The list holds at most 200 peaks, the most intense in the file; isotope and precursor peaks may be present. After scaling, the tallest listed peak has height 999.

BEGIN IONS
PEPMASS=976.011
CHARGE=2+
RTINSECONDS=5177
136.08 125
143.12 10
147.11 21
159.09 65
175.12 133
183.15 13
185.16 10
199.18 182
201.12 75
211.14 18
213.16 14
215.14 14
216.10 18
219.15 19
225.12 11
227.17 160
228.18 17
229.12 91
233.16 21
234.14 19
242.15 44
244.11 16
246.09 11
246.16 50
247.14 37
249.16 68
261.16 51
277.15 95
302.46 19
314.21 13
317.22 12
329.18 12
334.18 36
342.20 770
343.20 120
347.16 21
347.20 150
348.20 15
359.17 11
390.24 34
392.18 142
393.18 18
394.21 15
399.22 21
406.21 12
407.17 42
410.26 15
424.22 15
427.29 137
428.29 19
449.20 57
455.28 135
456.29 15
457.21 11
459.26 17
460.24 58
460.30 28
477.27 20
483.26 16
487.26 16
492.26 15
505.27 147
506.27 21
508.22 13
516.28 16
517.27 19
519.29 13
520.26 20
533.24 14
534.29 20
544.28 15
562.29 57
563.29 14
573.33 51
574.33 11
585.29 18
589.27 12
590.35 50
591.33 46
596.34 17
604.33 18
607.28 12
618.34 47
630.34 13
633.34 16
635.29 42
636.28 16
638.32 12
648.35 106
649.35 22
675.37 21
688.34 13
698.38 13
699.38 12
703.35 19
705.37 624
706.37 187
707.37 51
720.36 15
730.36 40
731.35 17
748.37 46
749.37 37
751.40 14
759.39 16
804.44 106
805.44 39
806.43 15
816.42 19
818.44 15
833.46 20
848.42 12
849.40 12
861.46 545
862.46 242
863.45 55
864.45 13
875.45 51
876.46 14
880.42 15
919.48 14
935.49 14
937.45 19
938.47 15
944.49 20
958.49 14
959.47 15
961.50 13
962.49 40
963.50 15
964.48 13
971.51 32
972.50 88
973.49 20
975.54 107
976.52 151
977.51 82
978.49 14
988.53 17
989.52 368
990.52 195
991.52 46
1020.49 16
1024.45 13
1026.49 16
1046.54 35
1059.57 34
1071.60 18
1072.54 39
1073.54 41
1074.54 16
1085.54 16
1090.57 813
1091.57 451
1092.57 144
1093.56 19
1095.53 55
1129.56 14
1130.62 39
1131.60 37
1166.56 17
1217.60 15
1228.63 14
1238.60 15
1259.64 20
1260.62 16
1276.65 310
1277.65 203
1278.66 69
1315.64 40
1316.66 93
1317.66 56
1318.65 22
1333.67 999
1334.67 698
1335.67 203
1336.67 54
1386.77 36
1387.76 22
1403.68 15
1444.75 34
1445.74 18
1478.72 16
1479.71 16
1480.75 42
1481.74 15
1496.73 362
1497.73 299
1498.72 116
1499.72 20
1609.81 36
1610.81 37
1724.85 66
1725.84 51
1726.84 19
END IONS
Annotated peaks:
175.12 y1
246.16 y2
347.20 y3
591.33 y5
648.35 y6
705.37 y7
804.44 y8
989.52 y10
1276.65 y12
1333.67 y13
1496.73 y14
1609.81 y15
1724.85 y16
919.48 y17++
227.17 b2
342.20 b3
455.28 b4
618.34 b5
675.37 b6
861.46 b7
962.49 b8
1090.57 b9
630.34 y6-H2O
688.34 y7-NH3
971.51 y10-H2O
972.50 y10-NH3
1315.64 y13-H2O
1316.66 y13-NH3
1478.72 y14-H2O
1479.71 y14-NH3
944.49 b8-H2O
1072.54 b9-H2O
1073.54 b9-NH3
1129.56 b10-H2O
1228.63 b11-H2O
199.18 a2
314.21 a3
427.29 a4
590.35 a5
833.46 a7
201.12 internal-LD-CO
215.14 internal-IT
229.12 internal-LD
244.11 internal-GW
246.09 internal-GGM
249.16 internal-LY-CO
277.15 internal-LY
334.18 internal-LYG
359.17 internal-GGMI
392.18 internal-DLY
407.17 internal-YGW
449.20 internal-DLYG
505.27 internal-LDLY
508.22 internal-YGWT
520.26 internal-LYGW
136.08 Y immonium
159.09 W immonium
228.18 b2 M+1
343.20 b3 M+1
348.20 y3 M+1
393.18 internal-DLY M+1
428.29 a4 M+1
456.29 b4 M+1
506.27 internal-LDLY M+1
649.35 y6 M+1
706.37 y7 M+1
707.37 y7 M+2
862.46 b7 M+1
973.49 y10-NH3 M+1
990.52 y10 M+1
991.52 y10 M+2
1074.54 b9-NH3 M+1
1091.57 b9 M+1
1092.57 b9 M+2
1277.65 y12 M+1
1278.66 y12 M+2
1317.66 y13-NH3 M+1
1334.67 y13 M+1
1335.67 y13 M+2
1336.67 y13 M+3
1497.73 y14 M+1
1498.72 y14 M+2
1499.72 y14 M+3
1610.81 y15 M+1
1725.84 y16 M+1
1726.84 y16 M+2
Call: LLDLYGWTQGVGGMITAR, probability 99%
Modifications: none
Chemical formula: C88H139N23O25S
Calculated mass: 1950.0033 Da
Share of listed intensity explained: 81%
Looks chimeric with: FVFLGAGEAAIGIADLC[Carbamidomethyl]VK, charge 2, m/z 976.02; its peaks: y1 147.11, b2 247.14, b3 394.21, y3 406.21, y4 519.29, y7 818.44, b10 963.50, y11 1130.62, y15 1444.75

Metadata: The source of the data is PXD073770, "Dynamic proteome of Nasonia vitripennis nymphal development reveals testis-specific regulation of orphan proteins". The sample comes from Nasonia vitripennis. Digested with trypsin. MS instrument: Q Exactive HF.